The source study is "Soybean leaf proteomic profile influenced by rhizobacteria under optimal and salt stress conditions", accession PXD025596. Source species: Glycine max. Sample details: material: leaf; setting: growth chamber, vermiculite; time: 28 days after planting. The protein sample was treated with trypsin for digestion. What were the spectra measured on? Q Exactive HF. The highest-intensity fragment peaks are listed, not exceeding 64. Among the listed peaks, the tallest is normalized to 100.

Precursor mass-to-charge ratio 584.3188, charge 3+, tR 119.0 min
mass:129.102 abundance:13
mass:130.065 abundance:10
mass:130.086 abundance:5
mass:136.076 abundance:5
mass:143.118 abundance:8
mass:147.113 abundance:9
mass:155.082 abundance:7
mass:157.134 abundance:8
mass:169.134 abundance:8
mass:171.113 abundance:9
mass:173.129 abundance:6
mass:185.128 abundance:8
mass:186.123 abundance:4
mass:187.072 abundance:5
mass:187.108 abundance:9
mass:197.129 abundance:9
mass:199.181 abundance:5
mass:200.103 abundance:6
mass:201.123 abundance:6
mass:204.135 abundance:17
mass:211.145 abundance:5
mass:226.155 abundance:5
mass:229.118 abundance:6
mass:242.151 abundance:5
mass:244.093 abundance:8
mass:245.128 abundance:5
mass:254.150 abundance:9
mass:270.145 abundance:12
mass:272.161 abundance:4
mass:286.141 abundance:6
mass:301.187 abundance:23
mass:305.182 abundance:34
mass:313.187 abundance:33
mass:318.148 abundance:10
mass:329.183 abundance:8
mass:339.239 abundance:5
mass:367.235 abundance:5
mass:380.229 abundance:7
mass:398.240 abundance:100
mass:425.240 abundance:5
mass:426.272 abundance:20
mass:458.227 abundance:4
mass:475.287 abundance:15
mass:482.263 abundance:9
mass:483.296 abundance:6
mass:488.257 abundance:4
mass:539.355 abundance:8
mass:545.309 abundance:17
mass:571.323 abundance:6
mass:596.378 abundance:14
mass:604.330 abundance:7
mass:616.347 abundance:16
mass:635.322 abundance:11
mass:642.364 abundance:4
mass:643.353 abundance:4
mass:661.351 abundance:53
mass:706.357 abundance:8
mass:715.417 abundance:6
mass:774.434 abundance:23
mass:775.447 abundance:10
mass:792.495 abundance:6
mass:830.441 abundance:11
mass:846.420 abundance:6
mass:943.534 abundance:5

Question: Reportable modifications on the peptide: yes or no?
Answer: Yes. Modification list: oxidation on M3.

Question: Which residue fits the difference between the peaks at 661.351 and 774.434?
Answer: Measured gap 113.083 versus residue mass 113.084: a match to leucine or isoleucine (L/I).

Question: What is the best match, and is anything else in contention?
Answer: VAM(+15.99)LGFAASLLGEGITGK 0.99

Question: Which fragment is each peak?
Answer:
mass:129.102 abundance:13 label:y1-H2O
mass:130.065 abundance:10 label:none
mass:130.086 abundance:5 label:y1-NH3
mass:136.076 abundance:5 label:none
mass:143.118 abundance:8 label:a2
mass:147.113 abundance:9 label:y1
mass:155.082 abundance:7 label:none
mass:157.134 abundance:8 label:none
mass:169.134 abundance:8 label:none
mass:171.113 abundance:9 label:b2
mass:173.129 abundance:6 label:none
mass:185.128 abundance:8 label:none
mass:186.123 abundance:4 label:y2-H2O
mass:187.072 abundance:5 label:none
mass:187.108 abundance:9 label:y2-NH3
mass:197.129 abundance:9 label:none
mass:199.181 abundance:5 label:none
mass:200.103 abundance:6 label:none
mass:201.123 abundance:6 label:y4-NH3^2+
mass:204.135 abundance:17 label:y2
mass:211.145 abundance:5 label:none
mass:226.155 abundance:5 label:none
mass:229.118 abundance:6 label:none
mass:242.151 abundance:5 label:none
mass:244.093 abundance:8 label:GEG internal
mass:245.128 abundance:5 label:none
mass:254.150 abundance:9 label:b3-CH4SO
mass:270.145 abundance:12 label:none
mass:272.161 abundance:4 label:ASL internal
mass:286.141 abundance:6 label:none
mass:301.187 abundance:23 label:none
mass:305.182 abundance:34 label:y3
mass:313.187 abundance:33 label:none
mass:318.148 abundance:10 label:b3
mass:329.183 abundance:8 label:GITG internal
mass:339.239 abundance:5 label:none
mass:367.235 abundance:5 label:b4-CH4SO
mass:380.229 abundance:7 label:none
mass:398.240 abundance:100 label:none
mass:425.240 abundance:5 label:none
mass:426.272 abundance:20 label:none
mass:458.227 abundance:4 label:none
mass:475.287 abundance:15 label:y5
mass:482.263 abundance:9 label:none
mass:483.296 abundance:6 label:none
mass:488.257 abundance:4 label:b5
mass:539.355 abundance:8 label:none
mass:545.309 abundance:17 label:none
mass:571.323 abundance:6 label:b6-CH4SO
mass:596.378 abundance:14 label:none
mass:604.330 abundance:7 label:y6
mass:616.347 abundance:16 label:none
mass:635.322 abundance:11 label:b6
mass:642.364 abundance:4 label:b7-CH4SO
mass:643.353 abundance:4 label:none
mass:661.351 abundance:53 label:y7
mass:706.357 abundance:8 label:b7
mass:715.417 abundance:6 label:none
mass:774.434 abundance:23 label:y8
mass:775.447 abundance:10 label:none
mass:792.495 abundance:6 label:none
mass:830.441 abundance:11 label:none
mass:846.420 abundance:6 label:b9-H2O
mass:943.534 abundance:5 label:none